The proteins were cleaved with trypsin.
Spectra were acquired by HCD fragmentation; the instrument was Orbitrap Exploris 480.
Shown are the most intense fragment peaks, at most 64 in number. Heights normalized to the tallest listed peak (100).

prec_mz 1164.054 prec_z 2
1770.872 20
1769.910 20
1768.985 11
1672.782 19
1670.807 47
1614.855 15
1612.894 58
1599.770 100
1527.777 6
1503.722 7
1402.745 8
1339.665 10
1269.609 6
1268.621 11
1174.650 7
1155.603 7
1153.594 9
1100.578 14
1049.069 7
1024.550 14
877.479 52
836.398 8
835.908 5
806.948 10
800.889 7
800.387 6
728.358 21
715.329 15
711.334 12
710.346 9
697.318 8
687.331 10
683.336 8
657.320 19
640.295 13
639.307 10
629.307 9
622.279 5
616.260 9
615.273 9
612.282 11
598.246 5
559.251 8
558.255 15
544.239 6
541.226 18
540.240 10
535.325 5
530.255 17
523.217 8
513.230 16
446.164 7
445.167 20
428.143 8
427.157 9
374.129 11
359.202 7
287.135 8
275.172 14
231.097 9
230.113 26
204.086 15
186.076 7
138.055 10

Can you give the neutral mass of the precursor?
2326.093 Da, from (m/z − 1.00728) × 2.

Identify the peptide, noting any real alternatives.
ASGNDIVAPYADEFPGSTFIAGK
P(correct): 90%
Next best: none

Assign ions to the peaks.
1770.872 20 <unknown>
1769.910 20 <unknown>
1768.985 11 <unknown>
1672.782 19 <unknown>
1670.807 47 <y16>
1614.855 15 <unknown>
1612.894 58 <unknown>
1599.770 100 <y15>
1527.777 6 <unknown>
1503.722 7 <unknown>
1402.745 8 <unknown>
1339.665 10 <y13>
1269.609 6 <unknown>
1268.621 11 <y12>
1174.650 7 <unknown>
1155.603 7 <unknown>
1153.594 9 <y11>
1100.578 14 <unknown>
1049.069 7 <unknown>
1024.550 14 <y10>
877.479 52 <y9>
836.398 8 <unknown>
835.908 5 <y16^2>
806.948 10 <unknown>
800.889 7 <y15^2+i>
800.387 6 <y15^2>
728.358 21 <b8>
715.329 15 <unknown>
711.334 12 <b8-17>
710.346 9 <b8-18>
697.318 8 <unknown>
687.331 10 <unknown>
683.336 8 <unknown>
657.320 19 <b7>
640.295 13 <b7-17>
639.307 10 <b7-18>
629.307 9 <unknown>
622.279 5 <unknown>
616.260 9 <unknown>
615.273 9 <unknown>
612.282 11 <unknown>
598.246 5 <unknown>
559.251 8 <unknown>
558.255 15 <b6>
544.239 6 <unknown>
541.226 18 <b6-17>
540.240 10 <b6-18>
535.325 5 <y5>
530.255 17 <a6>
523.217 8 <unknown>
513.230 16 <unknown>
446.164 7 <unknown>
445.167 20 <b5>
428.143 8 <b5-17>
427.157 9 <b5-18>
374.129 11 <int(SGND)>
359.202 7 <unknown>
287.135 8 <unknown>
275.172 14 <y3>
231.097 9 <unknown>
230.113 26 <unknown>
204.086 15 <unknown>
186.076 7 <unknown>
138.055 10 <unknown>

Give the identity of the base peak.
The ion y15 accounts for m/z 1599.770: the last 15 residues (PYADEFPGSTFIAGK), charge 1+.

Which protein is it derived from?
Glutamate dehydrogenase (DWX27_17515, A0A3E4KQC1, Bacteroides intestinalis), residues 283 to 305.

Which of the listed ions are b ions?
b5, b6, b7 and b8.

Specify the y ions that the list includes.
y3, y5, y9, y10, y11, y12, y13, y15 and y16.